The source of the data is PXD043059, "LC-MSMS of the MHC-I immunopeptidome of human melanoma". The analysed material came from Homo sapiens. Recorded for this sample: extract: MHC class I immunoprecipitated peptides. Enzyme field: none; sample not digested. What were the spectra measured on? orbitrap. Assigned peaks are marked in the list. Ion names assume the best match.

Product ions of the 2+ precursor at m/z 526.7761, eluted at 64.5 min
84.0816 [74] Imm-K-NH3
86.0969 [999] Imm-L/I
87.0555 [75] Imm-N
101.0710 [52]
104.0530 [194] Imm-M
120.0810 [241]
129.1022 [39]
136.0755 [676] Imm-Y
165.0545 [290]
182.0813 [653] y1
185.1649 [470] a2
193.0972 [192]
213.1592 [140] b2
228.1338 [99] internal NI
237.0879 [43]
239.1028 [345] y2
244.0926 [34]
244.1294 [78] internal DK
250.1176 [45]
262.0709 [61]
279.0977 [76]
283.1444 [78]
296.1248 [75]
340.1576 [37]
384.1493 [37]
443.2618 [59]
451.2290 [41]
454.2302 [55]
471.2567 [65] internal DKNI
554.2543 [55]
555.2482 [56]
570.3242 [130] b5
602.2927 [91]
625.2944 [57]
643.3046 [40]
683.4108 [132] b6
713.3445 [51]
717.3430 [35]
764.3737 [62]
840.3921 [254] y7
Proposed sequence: LVDKNIMGY
Probability: 99%
Alternative assignments: none
Intensity explained: 70%
Source protein: Alsin (ALS2, Q96Q42)
Organism: Homo sapiens